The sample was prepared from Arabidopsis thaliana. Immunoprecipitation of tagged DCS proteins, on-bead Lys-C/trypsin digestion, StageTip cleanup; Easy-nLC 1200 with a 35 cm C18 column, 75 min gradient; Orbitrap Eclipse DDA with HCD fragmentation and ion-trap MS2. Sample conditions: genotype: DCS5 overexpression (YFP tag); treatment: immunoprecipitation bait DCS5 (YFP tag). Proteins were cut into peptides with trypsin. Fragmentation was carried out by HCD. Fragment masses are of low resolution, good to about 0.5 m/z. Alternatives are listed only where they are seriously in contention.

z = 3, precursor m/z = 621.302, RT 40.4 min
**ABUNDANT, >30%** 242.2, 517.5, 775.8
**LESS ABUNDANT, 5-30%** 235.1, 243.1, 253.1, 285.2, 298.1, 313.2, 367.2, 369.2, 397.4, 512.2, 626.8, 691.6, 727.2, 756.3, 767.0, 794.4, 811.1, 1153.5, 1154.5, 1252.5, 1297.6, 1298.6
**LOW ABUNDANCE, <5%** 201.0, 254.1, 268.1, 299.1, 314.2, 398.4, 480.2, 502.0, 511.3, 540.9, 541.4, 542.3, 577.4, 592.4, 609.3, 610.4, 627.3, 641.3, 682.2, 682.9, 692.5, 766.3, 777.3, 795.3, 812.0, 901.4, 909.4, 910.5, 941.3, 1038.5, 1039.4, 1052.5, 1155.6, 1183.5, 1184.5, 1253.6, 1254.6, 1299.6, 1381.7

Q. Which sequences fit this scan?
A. AGLAPAEVDEDGKEINPH
Estimated confidence: 0.99

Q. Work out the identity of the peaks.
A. 235.1 is y2-H2O, 242.2 is b3, 253.1 is y2, 285.2 is a4, 313.2 is b4, 367.2 is y3, 369.2 is y6^2+, 480.2 is y4, 517.5 is y14^3+, 577.4 is y10^2+, 609.3 is y5, 626.8 is y11^2+, 691.6 is y12^2+, 727.2 is y13^2+, 775.8 is y14^2+, 777.3 is y7-NH3, 794.4 is y7, 795.3 is y7 13C, 811.1 is y15^2+, 909.4 is y8, 910.5 is y8 13C, 1038.5 is y9, 1039.4 is y9 13C, 1153.5 is y10, 1154.5 is y10 13C, 1252.5 is y11, 1381.7 is y12

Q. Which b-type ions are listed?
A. b3 and b4.

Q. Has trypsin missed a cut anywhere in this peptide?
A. 1 (after K13).

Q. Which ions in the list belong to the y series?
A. y2, y3, y4, y5, y6, y7, y8, y9, y10, y11, y12, y13, y14 and y15.